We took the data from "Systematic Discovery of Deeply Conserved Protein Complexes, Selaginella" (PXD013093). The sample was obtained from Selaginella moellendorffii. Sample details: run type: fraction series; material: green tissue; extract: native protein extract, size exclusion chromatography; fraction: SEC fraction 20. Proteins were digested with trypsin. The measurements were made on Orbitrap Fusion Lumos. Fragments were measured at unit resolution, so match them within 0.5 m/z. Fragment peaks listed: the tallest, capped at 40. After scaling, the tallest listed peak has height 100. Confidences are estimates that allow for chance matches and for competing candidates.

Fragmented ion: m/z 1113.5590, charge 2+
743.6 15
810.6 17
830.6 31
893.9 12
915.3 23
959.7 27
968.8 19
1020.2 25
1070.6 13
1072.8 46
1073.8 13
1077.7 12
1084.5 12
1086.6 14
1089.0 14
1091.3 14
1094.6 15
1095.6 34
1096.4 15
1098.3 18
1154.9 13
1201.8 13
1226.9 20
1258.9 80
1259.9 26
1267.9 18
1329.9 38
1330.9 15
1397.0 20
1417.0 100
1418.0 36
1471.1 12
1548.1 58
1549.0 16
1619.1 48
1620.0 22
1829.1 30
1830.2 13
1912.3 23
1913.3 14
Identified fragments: 743.6 [y8], 830.6 [y9 +S], 959.7 [y10 +E], 1072.8 [y11 +L], 1201.8 [y12 +E], 1258.9 [y13 +G], 1329.9 [y14 +A], 1417.0 [y15 +S], 1548.1 [y16 +M], 1619.1 [y17 +A], 1829.1 [y19 +PI], 915.3 [y19^2+], 810.6 [b8], 968.8 [b10 +SA], 1154.9 [b12 +GE], 1267.9 [b13 +L], 1397.0 [b14 +E], 1912.3 [b20], 1073.8 [y11 13C], 1259.9 [y13 13C], 1330.9 [y14 13C], 1418.0 [y15 13C], 1549.0 [y16 13C], 1620.0 [y17 13C], 1830.2 [y19 13C], 1913.3 [b20 13C]
Best match: LGINPIAMSAGELESGNAGEPAK
Reliability: near certain
Molecular formula: C94H156N26O34S
Monoisotopic mass: 2225.0998 Da
Mass error: +1.6 ppm
Explained intensity: 77%
Bond coverage: 12 of 22
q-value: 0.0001
Observed mass: 2225.103 Da
Stretches of unproven order: L1-N4, P5-I6, G16-E20, P21-K23